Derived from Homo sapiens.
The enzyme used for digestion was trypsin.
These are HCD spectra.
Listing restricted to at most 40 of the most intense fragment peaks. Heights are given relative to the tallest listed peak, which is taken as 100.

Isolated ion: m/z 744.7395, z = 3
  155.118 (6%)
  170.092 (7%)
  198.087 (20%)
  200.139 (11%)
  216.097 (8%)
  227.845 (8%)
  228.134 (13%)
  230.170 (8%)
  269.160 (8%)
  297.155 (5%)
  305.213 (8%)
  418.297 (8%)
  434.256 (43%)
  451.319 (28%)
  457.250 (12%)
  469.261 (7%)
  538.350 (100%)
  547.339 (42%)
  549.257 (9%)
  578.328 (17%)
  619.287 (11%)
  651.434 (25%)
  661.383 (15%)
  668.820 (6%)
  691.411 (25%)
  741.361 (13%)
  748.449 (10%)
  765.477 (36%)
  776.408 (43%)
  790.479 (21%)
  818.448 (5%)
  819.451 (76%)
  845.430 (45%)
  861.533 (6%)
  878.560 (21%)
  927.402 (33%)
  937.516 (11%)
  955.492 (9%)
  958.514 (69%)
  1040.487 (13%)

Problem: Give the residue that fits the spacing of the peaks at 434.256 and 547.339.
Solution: Between the peaks lies a gap of 113.083, matching leucine or isoleucine (L/I), for which the residue mass is 113.084.

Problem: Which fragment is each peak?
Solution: 451.319 y1+ +K(tmtpro); 538.350 y2+ +S; 651.434 y3+ +I; 765.477 y4+ +N; 878.560 y5+ +L; 434.256 b1+ +(tmtpro)-E; 547.339 b2+ +I; 661.383 b3+ +N; 776.408 b4+ +D; 927.402 b5+ +C(triox); 1040.487 b6+ +I; 748.449 y4-NH3+; 861.533 y5-NH3+; 198.087 int GGT-H2O; 200.139 int IN-CO; 216.097 int GGT; 228.134 int IN; 305.213 cleaved tag

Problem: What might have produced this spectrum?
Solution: (tmtpro)-EINDC(triox)IGGTVLNISK(tmtpro)
Match probability: 90%

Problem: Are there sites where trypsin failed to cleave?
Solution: Missed sites: 0.

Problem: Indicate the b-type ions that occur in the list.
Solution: b1, b2, b3, b4, b5 and b6.